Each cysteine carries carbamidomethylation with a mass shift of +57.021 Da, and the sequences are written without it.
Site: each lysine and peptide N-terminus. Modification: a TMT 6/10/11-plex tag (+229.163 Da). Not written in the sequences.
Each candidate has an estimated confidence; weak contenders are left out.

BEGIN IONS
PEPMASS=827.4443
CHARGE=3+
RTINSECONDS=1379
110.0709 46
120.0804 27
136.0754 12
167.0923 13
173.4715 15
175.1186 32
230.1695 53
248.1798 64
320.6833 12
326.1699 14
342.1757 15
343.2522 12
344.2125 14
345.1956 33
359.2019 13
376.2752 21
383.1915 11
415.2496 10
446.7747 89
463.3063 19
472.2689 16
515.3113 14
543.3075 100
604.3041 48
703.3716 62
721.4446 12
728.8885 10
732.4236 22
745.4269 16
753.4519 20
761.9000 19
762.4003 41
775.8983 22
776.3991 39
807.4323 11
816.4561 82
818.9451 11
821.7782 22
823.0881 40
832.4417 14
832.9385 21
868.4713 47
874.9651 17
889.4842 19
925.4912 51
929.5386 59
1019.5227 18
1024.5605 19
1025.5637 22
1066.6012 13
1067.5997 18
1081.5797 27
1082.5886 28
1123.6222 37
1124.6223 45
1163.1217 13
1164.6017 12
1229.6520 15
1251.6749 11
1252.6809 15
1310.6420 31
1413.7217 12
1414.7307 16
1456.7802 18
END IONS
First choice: NAGAPIDGVGFQGHLIVGSTPSR as its M+1 isotope
Probability correct: 0.90
Alternative assignments: none
PTMs: only the fixed ones; Share of listed intensity explained: 62%; Bonds covered: 17 of 22; Source protein: Beta-xylanase (CTHT_0050050, G0SBF1); Organism: Chaetomium thermophilum; Observed mass: 2479.311 Da (M+1 peak)
Explained peaks:
175.1186 y1
359.2019 y3
604.3041 y6
703.3716 y7
816.4561 y8
929.5386 y9
1066.6012 y10
1123.6222 y11
1251.6749 y12
344.2125 b1
415.2496 b2
472.2689 b3
543.3075 b4
868.4713 b7
925.4912 b8
1024.5605 b9
1081.5797 b10
1413.7217 b13
775.8983 b14²⁺
832.4417 b15²⁺
342.1757 y3-NH3
515.3113 a4
326.1699 internal PID
383.1915 internal PIDG
110.0709 Imm-H
120.0804 Imm-F
230.1695 tag ion
776.3991 b14²⁺ isotope
832.9385 b15²⁺ isotope
1025.5637 b9 isotope
1067.5997 y10 isotope
1082.5886 b10 isotope
1124.6223 y11 isotope
1252.6809 y12 isotope
1414.7307 b13 isotope

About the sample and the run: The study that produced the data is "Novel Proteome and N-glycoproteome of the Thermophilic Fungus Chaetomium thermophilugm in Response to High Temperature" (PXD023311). Taxon: Thermochaetoides thermophila. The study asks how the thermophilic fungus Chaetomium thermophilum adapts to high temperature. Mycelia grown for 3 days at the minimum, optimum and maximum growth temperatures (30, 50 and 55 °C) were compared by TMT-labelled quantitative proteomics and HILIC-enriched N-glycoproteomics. Sample conditions: strain: CGMCC 3.17990; material: mycelium; medium: CCM medium; time: 3 days growth; temperature: 30, 50 and 55 °C mixed in one TMT set; fraction: 14. The proteins underwent trypsin digestion. Acquisition: HCD on Q Exactive Plus.